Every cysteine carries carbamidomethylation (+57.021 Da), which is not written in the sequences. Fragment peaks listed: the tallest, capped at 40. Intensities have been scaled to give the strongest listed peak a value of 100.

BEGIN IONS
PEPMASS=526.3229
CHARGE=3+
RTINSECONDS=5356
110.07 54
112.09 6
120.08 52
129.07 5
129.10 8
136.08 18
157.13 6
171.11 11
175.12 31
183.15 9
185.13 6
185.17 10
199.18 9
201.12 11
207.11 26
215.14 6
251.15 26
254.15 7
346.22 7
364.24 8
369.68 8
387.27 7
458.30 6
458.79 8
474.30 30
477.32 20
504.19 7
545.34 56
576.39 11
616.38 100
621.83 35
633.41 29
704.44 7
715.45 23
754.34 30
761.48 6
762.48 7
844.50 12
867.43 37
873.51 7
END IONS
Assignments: {"y1": 175.12, "y3": 387.27, "y4": 474.30, "y5": 545.34, "y6": 616.38, "y7": 715.45, "y9": 873.51, "b2": 251.15, "b3": 364.24, "b4": 477.32, "b5": 576.39, "b6": 633.41, "b7": 704.44, "b3-H2O": 346.22, "b9-H2O": 844.50, "internal-GA": 129.07, "internal-VA": 171.11, "internal-TV": 201.12, "imm(H)": 110.07, "imm(R-NH3)": 112.09}
Candidate: HLLIVGAGTVAASLVR
Conf.: secure
Formula: C71H125N21O19
Calculated monoisotopic mass: 1575.9461 Da
Matched intensity: 60%
Backbone bonds with an ion: 12 of 15
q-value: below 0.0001
Species: Paracoccus denitrificans
Precursor neutral mass: 1575.947 Da

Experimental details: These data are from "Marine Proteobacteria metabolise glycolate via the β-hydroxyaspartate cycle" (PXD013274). The sample under study is from Paracoccus denitrificans PD1222. Sample conditions: strain: PD1222; material: cells; time: mid-exponential phase; extract: SDS lysate, tryptic peptides (SP3). Proteins were subjected to digestion with trypsin. Analysis was carried out on Q Exactive.